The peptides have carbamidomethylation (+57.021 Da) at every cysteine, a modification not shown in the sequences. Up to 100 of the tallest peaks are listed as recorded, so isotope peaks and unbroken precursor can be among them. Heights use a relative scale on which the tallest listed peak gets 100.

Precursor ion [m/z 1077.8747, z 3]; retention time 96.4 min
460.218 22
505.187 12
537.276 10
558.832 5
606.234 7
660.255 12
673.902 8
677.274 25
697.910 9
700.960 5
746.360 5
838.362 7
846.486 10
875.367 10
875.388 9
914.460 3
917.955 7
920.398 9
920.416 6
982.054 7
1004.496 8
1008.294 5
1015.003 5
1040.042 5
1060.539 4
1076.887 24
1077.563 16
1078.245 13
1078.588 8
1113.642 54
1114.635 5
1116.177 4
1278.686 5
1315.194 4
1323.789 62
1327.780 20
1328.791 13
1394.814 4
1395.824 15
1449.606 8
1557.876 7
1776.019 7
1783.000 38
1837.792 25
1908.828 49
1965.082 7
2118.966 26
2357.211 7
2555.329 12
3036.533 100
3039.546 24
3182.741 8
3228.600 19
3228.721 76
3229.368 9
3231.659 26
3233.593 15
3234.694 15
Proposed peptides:
1. MGNAMTAPTPYDAQPQYAPIPGLPLVSQFR (0.90)
Chemical formula: C146H223N37O42S2 | Theoretical neutral mass: 3230.5893 Da | Mass error: +4.0 ppm | Bond coverage: 11 of 29
Identified fragments: internal-PQYA at 460.218 | b5 at 505.187 | y4 at 537.276 | b6 at 606.234 | b7-NH3 at 660.255 | b7 at 677.274 | y13^2 at 697.910 | y7 at 846.486 | b9 at 875.367 | y19-H2O^2 at 1040.042 | y10 at 1113.642 | y12 at 1323.789 | y13 at 1394.814 | b14 at 1449.606 | y14 at 1557.876 | y16 at 1783.000 | b17 at 1837.792 | b18 at 1908.828 | y18-NH3 at 1965.082 | b20 at 2118.966 | y21 at 2357.211 | y23 at 2555.329

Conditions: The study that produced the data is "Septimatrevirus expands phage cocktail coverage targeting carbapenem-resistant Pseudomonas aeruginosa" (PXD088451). Peptides were produced with trypsin as the protease. Instrument of acquisition: timsTOF HT.